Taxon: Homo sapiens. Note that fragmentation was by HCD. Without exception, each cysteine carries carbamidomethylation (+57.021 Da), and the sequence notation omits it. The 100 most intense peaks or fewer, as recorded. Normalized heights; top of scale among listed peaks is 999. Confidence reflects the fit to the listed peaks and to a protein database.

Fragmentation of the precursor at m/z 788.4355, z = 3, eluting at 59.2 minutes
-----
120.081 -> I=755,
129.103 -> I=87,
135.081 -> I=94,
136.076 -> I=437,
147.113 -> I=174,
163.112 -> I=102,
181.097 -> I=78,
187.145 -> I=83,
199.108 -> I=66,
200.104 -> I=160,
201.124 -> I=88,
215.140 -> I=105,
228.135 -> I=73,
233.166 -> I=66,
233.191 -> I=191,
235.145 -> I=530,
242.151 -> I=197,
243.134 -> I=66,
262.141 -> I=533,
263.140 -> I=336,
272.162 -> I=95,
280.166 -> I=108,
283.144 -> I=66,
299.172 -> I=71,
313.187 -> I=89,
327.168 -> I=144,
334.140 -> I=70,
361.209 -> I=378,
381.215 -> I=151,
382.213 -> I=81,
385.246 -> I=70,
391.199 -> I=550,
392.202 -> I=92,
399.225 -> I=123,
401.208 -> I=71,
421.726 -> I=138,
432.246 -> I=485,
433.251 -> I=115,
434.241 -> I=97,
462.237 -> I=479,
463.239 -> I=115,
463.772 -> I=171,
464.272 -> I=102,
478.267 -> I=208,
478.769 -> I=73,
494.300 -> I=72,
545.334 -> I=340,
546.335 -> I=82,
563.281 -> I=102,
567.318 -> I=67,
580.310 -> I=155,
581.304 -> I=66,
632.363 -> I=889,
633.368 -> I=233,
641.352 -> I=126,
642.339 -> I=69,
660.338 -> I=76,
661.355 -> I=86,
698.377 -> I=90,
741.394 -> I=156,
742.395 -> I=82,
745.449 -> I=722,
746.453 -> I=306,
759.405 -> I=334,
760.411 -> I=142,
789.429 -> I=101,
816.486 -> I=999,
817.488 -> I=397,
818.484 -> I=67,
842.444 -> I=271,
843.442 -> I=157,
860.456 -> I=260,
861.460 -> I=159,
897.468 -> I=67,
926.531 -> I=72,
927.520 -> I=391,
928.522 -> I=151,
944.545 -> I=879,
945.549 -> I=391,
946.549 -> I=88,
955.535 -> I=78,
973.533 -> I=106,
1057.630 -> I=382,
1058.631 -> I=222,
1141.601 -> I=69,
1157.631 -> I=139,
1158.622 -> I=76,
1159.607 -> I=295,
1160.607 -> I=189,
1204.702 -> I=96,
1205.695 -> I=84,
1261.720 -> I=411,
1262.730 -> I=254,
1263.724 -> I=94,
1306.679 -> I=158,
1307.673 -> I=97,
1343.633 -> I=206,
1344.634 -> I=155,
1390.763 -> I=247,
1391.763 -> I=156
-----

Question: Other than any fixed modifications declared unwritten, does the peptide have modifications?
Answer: The answer is no.

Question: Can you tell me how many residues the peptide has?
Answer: It contains 22 residues.

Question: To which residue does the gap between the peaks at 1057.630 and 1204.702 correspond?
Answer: Observed difference: 147.072. Matching residue: phenylalanine (F). Residue mass: 147.068.

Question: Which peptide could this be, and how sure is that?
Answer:
- YVQAPTVTIEGFLQALSLAVDK (99%)

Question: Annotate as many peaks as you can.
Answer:
  120.081 immonium F
  129.103 y1-H2O
  136.076 immonium Y
  147.113 y1
  181.097 int PT-H2O
  187.145 int TI-CO
  199.108 int PT
  200.104 int QA
  201.124 int TV
  215.140 int TI
  228.135 int VQ
  235.145 a2
  242.151 int LQ
  243.134 int IE
  262.141 y2
  263.140 b2
  272.162 int ALS
  299.172 int VQA
  313.187 int LQA
  334.140 int EGF
  361.209 y3
  385.246 int ALSL
  391.199 b3
  392.202 b3 M+1
  399.225 int PTVT
  401.208 int TIEG
  432.246 y4
  433.251 y4 M+1
  434.241 a4
  462.237 b4
  463.239 b4 M+1
  463.772 y9-H2O(2+)
  464.272 y9-H2O(2+) M+1
  545.334 y5
  546.335 y5 M+1
  632.363 y6
  633.368 y6 M+1
  641.352 int PTVTIE
  660.338 b6
  741.394 b7-H2O
  742.395 b7-H2O M+1
  745.449 y7
  746.453 y7 M+1
  759.405 b7
  760.411 b7 M+1
  816.486 y8
  817.488 y8 M+1
  818.484 y8 M+2
  842.444 b8-H2O
  843.442 b8-H2O M+1
  860.456 b8
  861.460 b8 M+1
  926.531 y9-H2O
  927.520 y9-NH3
  928.522 y9-NH3 M+1
  944.545 y9
  945.549 a9
  946.549 a9 M+1
  955.535 b9-H2O
  973.533 b9
  1057.630 y10
  1058.631 y10 M+1
  1141.601 b11-H2O
  1159.607 b11
  1160.607 b11 M+1
  1204.702 y11
  1205.695 y11 M+1
  1261.720 y12
  1262.730 y12 M+1
  1263.724 y12 M+2
  1306.679 b12
  1307.673 b12 M+1
  1390.763 y13
  1391.763 y13 M+1